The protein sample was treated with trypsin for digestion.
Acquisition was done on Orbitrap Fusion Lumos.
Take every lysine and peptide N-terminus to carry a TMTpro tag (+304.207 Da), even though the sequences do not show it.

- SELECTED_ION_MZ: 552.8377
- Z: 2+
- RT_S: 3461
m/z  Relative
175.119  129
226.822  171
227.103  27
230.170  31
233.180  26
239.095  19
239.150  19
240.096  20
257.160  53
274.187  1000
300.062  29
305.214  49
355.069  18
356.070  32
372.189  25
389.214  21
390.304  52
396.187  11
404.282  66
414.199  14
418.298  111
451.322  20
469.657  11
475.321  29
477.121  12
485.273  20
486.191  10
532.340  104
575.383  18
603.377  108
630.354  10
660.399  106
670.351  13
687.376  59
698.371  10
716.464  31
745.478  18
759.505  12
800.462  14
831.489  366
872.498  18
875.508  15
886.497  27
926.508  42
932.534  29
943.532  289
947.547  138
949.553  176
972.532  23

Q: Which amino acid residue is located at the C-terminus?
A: The residue is arginine (R).

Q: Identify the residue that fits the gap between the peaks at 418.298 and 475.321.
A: The step is 57.023; glycine (G) has residue mass 57.021 and matches it.

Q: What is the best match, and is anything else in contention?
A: IGGALDVR
Estimated confidence: very high, 99%
Next best: n/a

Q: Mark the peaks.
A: y1 at 175.119, y2-NH3 at 257.160, y2 at 274.187, cleaved tag at 305.214, y3-NH3 at 372.189, y3 at 389.214, a1 at 390.304, b1 at 418.298, b2 at 475.321, y4-NH3 at 485.273, b3 at 532.340, a4 at 575.383, b4 at 603.377, y6 at 630.354, y7-NH3 at 670.351, y7 at 687.376, b5 at 716.464, b6 at 831.489

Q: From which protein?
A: Flagellar hook-associated protein 1 (flgK, Q6MQD3), residues 280 to 287.

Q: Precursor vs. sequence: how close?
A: Theory gives m/z 552.8385; the error is then -1.4 ppm.